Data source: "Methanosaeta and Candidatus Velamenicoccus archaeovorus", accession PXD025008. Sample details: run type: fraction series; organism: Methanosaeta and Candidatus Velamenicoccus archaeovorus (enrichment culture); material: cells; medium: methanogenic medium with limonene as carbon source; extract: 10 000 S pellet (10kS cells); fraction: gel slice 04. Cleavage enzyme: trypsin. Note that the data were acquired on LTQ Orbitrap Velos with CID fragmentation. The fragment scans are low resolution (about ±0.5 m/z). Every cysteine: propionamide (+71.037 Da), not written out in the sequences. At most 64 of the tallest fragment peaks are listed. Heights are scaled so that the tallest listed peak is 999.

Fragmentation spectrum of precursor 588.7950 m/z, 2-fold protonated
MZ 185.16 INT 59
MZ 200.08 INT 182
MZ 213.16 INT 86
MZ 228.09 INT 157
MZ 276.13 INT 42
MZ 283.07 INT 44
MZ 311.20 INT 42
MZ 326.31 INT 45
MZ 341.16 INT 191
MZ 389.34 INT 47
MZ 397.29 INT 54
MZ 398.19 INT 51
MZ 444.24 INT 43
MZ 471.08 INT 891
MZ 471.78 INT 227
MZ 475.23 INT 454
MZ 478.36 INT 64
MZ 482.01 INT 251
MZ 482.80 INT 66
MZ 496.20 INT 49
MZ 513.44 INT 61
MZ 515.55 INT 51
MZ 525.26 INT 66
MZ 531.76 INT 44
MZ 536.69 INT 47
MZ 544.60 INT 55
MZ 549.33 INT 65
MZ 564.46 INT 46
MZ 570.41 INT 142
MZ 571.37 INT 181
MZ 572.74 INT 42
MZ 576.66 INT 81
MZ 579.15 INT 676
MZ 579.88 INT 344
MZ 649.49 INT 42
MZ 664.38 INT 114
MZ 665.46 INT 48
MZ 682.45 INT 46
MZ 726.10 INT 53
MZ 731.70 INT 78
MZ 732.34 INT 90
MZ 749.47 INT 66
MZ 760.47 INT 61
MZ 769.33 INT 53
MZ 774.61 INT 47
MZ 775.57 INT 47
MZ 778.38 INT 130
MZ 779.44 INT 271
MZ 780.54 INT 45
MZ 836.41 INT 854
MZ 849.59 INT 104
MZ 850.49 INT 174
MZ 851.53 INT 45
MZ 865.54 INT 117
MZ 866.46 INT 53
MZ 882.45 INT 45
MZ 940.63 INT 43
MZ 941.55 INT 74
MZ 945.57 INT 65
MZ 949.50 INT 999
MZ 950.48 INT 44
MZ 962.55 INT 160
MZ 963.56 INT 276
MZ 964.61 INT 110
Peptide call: NIIGDWM(ox)VGR (0.99)
Formula: C51H81N15O15S | Mass error: -0.2 ppm | Cleavages seen: 6 of 9 | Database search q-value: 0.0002 | Observed mass: 1175.575 Da | Order not shown by the fragments: N1-I2, M7-V8, G9-R10
Assignments:
200.08 a2
228.09 b2
341.16 b3
475.23 y8(2+)
478.36 y4
496.20 b5-NH3
513.44 b5
579.88 p-H2O(2+)
664.38 y5
665.46 y5 isotope
682.45 b6-NH3
779.44 y6
780.54 y6 isotope
836.41 y7
945.57 b8
949.50 y8
950.48 y8 isotope